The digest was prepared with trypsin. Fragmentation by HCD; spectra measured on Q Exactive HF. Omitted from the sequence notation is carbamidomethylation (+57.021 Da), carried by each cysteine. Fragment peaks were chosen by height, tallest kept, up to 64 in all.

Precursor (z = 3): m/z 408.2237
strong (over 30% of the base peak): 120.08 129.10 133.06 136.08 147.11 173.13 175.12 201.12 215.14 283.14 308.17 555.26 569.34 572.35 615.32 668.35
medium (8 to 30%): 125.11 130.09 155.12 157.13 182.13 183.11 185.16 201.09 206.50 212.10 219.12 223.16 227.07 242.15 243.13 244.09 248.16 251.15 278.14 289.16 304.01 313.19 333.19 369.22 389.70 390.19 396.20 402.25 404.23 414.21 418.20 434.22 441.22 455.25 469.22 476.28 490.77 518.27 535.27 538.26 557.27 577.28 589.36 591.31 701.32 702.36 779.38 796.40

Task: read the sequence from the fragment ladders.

Precursor m/z 408.2237, charge 3+, neutral mass 1221.649 Da.

y series, read from the C-terminus, beginning at water plus a proton (19.018):
y1 175.12: +156.10 = R
y2 289.16: +114.04 = N
y3 418.20: +129.04 = E
y4 555.26: +137.06 = H
y5 668.35: +113.09 = L/I
y6 796.40: +128.05 = Q
MH+ exceeds the last y ion by 426.26, corresponding to residues left unassigned

Result: (426.26 Da)QLHENR, incomplete where a mass is shown. L stands for leucine or isoleucine, which have the same mass.

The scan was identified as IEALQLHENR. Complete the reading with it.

Gap 426.26 -> IEAL (426.248)
Its calculated mass is 1221.647 Da, and the precursor gives 1221.649.

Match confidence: almost certain, 99%
Ion assignments:
m/z 175.12: y1
m/z 555.26: y4
m/z 668.35: y5
m/z 215.14: a2
m/z 796.40: y6
m/z 289.16: y2
m/z 243.13: b2
m/z 389.70: y6-H2O++
m/z 418.20: y3
m/z 390.19: y6-NH3++
m/z 278.14: y4++
m/z 779.38: y6-NH3
m/z 455.25: y7++
m/z 313.19: internal ALQ
m/z 490.77: y8++